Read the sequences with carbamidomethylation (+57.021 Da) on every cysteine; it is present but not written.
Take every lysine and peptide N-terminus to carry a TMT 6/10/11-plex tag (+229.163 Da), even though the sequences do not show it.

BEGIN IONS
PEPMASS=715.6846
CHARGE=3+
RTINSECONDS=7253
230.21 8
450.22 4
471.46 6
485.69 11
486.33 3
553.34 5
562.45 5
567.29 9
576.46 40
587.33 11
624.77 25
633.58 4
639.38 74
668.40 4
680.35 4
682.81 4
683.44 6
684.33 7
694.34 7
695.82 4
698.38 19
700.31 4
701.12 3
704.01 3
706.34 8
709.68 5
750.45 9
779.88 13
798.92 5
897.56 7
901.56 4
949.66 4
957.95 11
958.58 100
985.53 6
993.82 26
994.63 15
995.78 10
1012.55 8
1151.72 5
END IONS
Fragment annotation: 230.21 [y2], 587.33 [y3], 750.45 [y4], 897.56 [y5], 1012.55 [y6], 450.22 [b6^2+], 485.69 [b7^2+], 567.29 [b8^2+], 624.77 [b9^2+], 698.38 [b10^2+], 779.88 [b11^2+], 958.58 [b12^2+], 639.38 [b12^3+], 949.66 [b12-H2O^2+], 709.68 [prec-H2O^3+]
Suggested sequence: GTHMENAYDFYKPN (99%)
Matched intensity: 60%; Bonds covered: 7 of 13; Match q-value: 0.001; Protein: Hydroxymethylglutaryl-CoA synthase, mitochondrial (Hmgcs2, P22791); Position in protein: 232-245; Protein's organism: Rattus norvegicus; Neutral mass: 2144.032 Da; Cleavage: one end was not made by the enzyme; Order taken from the database: G1-N6, P13-N14

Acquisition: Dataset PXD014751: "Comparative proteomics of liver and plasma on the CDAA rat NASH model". The sample is from Rattus norvegicus. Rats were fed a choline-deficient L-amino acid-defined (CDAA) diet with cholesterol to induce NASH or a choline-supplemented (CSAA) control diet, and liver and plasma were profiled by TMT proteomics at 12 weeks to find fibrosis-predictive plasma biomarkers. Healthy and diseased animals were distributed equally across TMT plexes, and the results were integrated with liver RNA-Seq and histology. Experimental condition: strain: Han Wistar (RjHan:WI); time: 12 weeks on diet; diet: CDAA and CSAA animals mixed in one TMT plex. The enzyme used for digestion was trypsin. Mass spectrometer: Orbitrap Fusion Lumos. Fragmentation method: CID. Fragment m/z values are accurate only to about 0.5.